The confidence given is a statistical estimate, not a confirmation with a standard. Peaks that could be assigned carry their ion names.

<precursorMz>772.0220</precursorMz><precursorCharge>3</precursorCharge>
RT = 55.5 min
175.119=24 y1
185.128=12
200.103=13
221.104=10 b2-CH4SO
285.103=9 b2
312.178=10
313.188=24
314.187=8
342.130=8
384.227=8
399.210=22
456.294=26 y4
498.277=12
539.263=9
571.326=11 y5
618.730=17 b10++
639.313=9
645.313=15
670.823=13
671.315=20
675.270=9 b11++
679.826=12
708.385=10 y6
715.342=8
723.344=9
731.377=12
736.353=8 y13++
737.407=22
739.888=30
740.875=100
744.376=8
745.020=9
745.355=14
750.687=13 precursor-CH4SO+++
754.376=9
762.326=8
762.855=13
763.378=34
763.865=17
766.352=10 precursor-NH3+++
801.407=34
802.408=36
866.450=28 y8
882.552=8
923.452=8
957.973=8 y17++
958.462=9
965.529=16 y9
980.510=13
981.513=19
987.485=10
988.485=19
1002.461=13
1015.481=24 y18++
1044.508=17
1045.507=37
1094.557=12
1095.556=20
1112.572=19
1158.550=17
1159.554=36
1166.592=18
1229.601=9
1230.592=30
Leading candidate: M(ox)HDLNTDQENLVGTHDAPIR, carrying a sodium ion in place of a proton (+21.982 Da) at an undetermined site [90%]
Source protein: Mitotic checkpoint protein BUB3 (BUB3, O43684); Location: 81-100; Taxon: Homo sapiens

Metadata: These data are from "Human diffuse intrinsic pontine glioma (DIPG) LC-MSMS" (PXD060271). The biological material was derived from Homo sapiens. The protein sample was treated with trypsin for digestion. Setup: Q Exactive HF, HCD.